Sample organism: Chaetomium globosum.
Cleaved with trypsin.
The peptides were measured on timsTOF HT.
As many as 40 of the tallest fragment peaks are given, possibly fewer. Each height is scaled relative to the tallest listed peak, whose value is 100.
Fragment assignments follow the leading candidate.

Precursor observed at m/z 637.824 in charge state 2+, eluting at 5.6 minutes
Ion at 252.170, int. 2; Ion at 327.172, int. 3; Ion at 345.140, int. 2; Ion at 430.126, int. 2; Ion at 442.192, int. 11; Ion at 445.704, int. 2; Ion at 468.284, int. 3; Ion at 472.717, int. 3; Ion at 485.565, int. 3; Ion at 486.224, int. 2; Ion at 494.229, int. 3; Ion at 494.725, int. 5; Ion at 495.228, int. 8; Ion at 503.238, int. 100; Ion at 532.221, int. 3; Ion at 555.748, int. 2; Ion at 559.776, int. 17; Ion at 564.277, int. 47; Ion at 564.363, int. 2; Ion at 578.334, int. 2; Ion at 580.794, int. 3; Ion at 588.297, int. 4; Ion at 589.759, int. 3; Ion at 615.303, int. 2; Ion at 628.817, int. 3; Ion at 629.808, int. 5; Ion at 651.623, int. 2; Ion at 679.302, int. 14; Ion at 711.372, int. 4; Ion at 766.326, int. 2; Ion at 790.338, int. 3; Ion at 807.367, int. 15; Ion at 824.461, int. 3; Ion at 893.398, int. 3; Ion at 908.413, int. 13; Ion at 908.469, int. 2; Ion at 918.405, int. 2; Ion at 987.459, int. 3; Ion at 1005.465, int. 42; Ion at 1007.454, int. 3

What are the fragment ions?
y4 = 564.277 | y5 = 679.302 | y6 = 807.367 | y7 = 908.413 | y8 = 1005.465 | y8^2 = 503.238 | y9^2 = 559.776 | y10^2 = 588.297 | b5 = 468.284 | b7 = 711.372 | y6-NH3 = 790.338 | y7-H2O^2 = 445.704 | y8-H2O = 987.459 | y8-H2O^2 = 494.229 | y8-NH3^2 = 494.725 | b3-H2O = 252.170 | b6-H2O = 578.334 | p-H2O^2 = 628.817 | int(TQD) = 345.140 | int(PTQD) = 442.192

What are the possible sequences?
VGLPTQDPYER - 99%

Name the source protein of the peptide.
Uncharacterized protein (CHGG_10891, Q2GMB3), residues 44 to 54.

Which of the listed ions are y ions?
y4, y5, y6, y7, y8, y9 and y10.

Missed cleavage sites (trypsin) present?
No site was missed.